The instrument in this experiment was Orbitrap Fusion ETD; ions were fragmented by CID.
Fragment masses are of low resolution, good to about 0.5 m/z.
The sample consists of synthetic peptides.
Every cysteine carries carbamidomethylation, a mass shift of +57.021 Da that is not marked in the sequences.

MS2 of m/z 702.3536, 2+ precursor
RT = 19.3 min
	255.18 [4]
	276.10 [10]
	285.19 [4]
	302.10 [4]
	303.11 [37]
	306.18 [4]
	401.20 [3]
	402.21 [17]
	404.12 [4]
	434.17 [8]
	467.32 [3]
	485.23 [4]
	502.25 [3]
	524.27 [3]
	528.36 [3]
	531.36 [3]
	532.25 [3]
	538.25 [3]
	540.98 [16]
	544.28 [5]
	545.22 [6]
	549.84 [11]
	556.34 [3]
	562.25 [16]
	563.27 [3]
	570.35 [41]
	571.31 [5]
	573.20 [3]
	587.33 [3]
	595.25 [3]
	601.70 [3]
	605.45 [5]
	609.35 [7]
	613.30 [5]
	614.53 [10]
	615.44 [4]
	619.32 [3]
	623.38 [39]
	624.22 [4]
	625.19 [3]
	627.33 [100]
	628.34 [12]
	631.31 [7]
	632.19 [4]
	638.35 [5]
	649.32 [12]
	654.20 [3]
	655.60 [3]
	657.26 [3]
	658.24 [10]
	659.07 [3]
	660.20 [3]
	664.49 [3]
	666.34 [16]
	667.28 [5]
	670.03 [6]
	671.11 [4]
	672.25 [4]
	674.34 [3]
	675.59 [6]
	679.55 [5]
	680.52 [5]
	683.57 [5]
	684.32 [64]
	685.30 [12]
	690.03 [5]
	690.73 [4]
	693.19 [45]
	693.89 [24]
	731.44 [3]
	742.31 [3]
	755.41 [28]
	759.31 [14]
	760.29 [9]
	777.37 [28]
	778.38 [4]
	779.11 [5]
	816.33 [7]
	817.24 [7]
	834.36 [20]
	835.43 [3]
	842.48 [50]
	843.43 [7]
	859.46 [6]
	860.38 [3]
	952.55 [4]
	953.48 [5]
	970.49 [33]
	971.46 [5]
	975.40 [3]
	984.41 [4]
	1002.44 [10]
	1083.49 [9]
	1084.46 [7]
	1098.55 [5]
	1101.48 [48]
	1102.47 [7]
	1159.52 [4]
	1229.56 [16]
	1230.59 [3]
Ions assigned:
y_2 +QR	303.11
y_3 +V	402.21
y_5 +PA	570.35
y_6 +G	627.33
y_7 +Q	755.41
y_8 +S	842.48
y_9 +Q	970.49
y_10 +Q	1098.55
y_10++	549.84
y_11++ +F	623.38
b_3 +SAF	306.18
b_4 +Q	434.17
b_5 +Q	562.25
b_6 +S	649.32
b_7 +Q	777.37
b_8 +G	834.36
b_10 +PA	1002.44
b_11 +V	1101.48
b_12 +Q	1229.56
y_2-H2O	285.19
y_6-H2O	609.35
y_9-H2O	952.55
y_9-NH3	953.48
y_10-H2O++	540.98
y_11-H2O++	614.53
b_5-H2O	544.28
b_5-NH3	545.22
b_6-H2O	631.31
b_7-H2O	759.31
b_8-H2O	816.33
b_8-NH3	817.24
b_10-H2O	984.41
b_11-H2O	1083.49
p-H2O++	693.19
b_5 isotope	563.27
y_5 isotope	571.31
y_6 isotope	628.34
b_7 isotope	778.38
b_8 isotope	835.43
y_8 isotope	843.43
y_9 isotope	971.46
b_11 isotope	1102.47
b_12 isotope	1230.59
Putative IDs:
#1 SAFQQSQGPAVQR	0.99
PTMs: none
Molecular formula: C59H94N20O20
Calculated monoisotopic mass: 1402.6953 Da
Error: -1.9 ppm
Explained intensity: 68%
Cleavages seen: 10 of 12
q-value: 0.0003
Neutral mass: 1402.693 Da